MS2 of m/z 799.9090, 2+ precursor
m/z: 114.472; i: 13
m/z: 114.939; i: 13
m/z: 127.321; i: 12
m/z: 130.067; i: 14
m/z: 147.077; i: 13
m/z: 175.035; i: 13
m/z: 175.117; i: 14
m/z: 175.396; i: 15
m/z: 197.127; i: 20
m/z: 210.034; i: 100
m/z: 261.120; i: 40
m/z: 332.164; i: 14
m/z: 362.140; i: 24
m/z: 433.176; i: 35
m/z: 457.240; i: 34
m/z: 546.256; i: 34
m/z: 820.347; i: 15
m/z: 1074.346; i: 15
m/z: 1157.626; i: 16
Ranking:
  DVM(+15.99)ALLLDPASPVNQ (0.90)
Modifications: oxidation on M3
Chemical formula: C69H115N17O24S
Calculated mass: 1597.8022 Da
Intensity explained: 43%
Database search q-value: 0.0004
Peak identities: 147.077 is y1, 261.120 is y2, 332.164 is M(+15.99)AL internal, 362.140 is b3, 433.176 is b4, 457.240 is y4, 546.256 is b5

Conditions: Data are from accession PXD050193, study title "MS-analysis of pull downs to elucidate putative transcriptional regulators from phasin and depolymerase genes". This one is from Cupriavidus necator H16. The sample: strain: Re2058/pCB113 (derived from H16); material: promoter pull-down eluate from crude protein extract; medium: mineral salts medium with canola oil and urea; treatment: promoter DNA pull-down. Proteolysis: trypsin. Run on Q Exactive HF. Where isotope peaks gave a fragment's charge, it was converted to its singly charged m/z.